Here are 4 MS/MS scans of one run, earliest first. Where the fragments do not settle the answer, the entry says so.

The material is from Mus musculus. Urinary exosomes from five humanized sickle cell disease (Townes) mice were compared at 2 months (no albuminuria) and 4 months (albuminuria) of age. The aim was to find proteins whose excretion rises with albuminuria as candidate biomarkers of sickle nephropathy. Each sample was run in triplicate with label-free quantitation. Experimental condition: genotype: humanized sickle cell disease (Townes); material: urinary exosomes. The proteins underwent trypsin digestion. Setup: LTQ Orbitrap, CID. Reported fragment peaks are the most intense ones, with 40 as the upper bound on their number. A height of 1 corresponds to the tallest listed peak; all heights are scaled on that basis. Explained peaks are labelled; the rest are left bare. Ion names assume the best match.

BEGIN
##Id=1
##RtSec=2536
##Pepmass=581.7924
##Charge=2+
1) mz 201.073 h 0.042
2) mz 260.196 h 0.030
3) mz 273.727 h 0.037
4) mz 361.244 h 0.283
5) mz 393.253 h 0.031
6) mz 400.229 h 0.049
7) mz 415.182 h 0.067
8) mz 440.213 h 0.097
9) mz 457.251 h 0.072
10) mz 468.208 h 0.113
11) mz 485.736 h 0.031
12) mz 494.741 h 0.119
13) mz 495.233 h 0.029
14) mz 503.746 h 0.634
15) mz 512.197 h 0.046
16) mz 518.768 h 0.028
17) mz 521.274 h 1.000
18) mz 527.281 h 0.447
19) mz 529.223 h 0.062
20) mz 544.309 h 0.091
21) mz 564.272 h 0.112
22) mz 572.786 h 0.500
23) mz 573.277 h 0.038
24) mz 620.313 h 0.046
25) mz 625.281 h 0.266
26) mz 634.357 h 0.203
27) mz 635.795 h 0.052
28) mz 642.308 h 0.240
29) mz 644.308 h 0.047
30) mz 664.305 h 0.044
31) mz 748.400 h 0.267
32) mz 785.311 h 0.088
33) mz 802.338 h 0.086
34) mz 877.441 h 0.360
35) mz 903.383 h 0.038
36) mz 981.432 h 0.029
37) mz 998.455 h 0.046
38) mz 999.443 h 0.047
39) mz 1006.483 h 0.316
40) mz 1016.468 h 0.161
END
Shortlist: unknown

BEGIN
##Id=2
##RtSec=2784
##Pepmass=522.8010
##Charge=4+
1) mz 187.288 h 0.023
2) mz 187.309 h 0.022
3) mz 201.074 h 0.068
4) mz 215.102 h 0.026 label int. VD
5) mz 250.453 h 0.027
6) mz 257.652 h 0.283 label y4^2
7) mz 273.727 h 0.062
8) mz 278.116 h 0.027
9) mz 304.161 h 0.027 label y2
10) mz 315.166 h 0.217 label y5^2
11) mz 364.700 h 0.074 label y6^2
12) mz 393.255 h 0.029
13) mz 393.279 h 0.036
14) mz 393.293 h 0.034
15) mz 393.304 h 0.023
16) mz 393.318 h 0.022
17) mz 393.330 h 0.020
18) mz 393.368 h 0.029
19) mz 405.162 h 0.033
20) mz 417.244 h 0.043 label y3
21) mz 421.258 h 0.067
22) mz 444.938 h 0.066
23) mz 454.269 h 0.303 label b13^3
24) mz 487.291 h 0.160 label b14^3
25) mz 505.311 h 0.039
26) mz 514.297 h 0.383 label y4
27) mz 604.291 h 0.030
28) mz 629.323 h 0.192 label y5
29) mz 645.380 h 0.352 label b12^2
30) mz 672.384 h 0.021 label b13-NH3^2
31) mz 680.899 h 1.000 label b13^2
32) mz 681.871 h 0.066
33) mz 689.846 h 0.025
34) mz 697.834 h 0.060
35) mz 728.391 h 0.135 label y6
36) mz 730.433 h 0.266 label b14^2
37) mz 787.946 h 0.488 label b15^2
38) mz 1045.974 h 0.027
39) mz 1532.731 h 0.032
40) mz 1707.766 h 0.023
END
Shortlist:
  VLLSSLKHPSNIAVDPIER, 90%
Calculated mass: 2087.1739 Da | Mass error: +0.5 ppm

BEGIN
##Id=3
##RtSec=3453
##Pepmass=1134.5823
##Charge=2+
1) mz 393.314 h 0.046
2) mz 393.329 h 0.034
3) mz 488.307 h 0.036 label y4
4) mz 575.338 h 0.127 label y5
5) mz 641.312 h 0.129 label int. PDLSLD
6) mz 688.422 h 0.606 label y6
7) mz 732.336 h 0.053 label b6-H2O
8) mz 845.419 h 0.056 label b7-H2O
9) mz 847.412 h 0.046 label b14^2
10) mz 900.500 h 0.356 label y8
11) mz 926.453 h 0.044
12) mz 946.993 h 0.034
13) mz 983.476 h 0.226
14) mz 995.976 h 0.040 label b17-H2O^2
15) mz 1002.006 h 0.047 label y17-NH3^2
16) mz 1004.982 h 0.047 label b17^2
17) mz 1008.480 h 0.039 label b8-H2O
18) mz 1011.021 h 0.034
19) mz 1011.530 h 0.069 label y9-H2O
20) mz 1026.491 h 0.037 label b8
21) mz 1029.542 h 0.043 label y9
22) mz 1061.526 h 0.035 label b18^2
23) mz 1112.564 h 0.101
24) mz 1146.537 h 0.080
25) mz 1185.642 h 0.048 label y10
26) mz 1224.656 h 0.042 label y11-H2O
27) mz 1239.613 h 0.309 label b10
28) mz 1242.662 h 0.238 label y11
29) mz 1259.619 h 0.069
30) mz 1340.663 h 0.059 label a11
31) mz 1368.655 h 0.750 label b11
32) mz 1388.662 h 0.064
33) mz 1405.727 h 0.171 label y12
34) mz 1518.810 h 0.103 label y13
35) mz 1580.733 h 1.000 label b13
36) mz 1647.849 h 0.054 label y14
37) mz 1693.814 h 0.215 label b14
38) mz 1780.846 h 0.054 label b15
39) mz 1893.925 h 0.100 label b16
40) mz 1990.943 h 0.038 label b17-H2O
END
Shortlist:
  TFQLMELYGREPDLSLDIK, 99%
Calculated mass: 2267.1508 Da | Mass error: -0.3 ppm

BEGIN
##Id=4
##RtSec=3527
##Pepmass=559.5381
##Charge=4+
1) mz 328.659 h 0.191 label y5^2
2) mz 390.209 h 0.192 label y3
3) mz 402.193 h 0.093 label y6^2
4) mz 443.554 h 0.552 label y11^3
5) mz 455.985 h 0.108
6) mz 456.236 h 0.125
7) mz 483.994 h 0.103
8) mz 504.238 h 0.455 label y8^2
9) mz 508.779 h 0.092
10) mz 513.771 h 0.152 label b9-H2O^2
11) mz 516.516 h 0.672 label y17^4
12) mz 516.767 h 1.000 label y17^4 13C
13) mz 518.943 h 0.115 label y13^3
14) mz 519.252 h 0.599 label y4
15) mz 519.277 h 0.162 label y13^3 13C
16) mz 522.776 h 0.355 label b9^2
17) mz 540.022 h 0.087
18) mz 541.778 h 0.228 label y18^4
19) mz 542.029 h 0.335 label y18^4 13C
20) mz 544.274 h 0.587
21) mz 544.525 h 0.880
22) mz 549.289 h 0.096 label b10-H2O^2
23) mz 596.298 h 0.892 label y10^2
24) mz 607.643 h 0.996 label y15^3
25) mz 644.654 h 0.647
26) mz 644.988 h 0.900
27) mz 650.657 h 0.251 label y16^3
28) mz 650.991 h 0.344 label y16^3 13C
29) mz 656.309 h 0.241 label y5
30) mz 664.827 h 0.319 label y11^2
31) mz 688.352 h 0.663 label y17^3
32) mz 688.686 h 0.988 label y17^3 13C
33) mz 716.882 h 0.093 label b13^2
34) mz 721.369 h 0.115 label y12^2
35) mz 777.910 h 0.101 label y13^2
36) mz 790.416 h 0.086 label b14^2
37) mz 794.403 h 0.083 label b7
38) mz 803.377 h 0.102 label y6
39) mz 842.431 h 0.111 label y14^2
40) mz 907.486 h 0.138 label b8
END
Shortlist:
  ATIEHEILHALGFFHEQSR, 99%
Calculated mass: 2234.1232 Da | Mass error: +0.0 ppm